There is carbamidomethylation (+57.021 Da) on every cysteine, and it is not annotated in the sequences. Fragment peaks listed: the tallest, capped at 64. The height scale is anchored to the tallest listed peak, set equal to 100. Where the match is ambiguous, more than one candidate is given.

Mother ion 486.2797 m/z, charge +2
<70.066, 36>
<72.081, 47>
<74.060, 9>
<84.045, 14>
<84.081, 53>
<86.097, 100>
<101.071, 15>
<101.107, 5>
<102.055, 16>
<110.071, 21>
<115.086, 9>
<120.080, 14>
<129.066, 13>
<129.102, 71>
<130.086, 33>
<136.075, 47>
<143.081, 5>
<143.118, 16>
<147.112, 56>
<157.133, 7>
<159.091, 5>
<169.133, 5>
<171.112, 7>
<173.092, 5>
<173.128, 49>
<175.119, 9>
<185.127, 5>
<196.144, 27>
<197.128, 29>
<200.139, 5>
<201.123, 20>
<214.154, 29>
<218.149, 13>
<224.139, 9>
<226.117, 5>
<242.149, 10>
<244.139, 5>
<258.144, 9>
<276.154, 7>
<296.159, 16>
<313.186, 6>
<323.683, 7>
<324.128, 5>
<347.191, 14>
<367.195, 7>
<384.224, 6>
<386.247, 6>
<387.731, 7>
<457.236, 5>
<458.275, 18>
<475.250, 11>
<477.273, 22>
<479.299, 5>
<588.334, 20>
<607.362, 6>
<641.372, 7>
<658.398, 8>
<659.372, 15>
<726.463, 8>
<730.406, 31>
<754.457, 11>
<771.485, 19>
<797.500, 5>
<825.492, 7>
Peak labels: y1 147.112 | y2 276.154 | y3 347.191 | y4 475.250 | y5 588.334 | y6 659.372 | y7 730.406 | b2 242.149 | b3 313.186 | b4 384.224 | y1-H2O 129.102 | y1-NH3 130.086 | y2-H2O 258.144 | y4-H2O 457.236 | b2-H2O 224.139 | b3-NH3 296.159 | b4-NH3 367.195 | b5-H2O 479.299 | a1 101.071 | a2 214.154 | precursor-H2O²⁺ 477.273 | Imm-E-H2O 84.045 | Imm-K-NH3 84.081 | Imm-L/I 86.097 | Imm-K 101.107 | Imm-E 102.055
Sequence: QIAALQAEK (very strong, 99%)
Error: +0.1 ppm | Explained intensity: 52% | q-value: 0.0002 | Order not shown by the fragments: Q1-I2

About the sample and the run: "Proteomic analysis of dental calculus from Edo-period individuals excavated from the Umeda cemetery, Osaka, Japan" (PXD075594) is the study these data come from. Sample details: organism: Homo sapiens; material: dental calculus (archaeological). Protein digestion was performed with trypsin. Fragment spectra were generated by HCD and measured on Q Exactive Plus.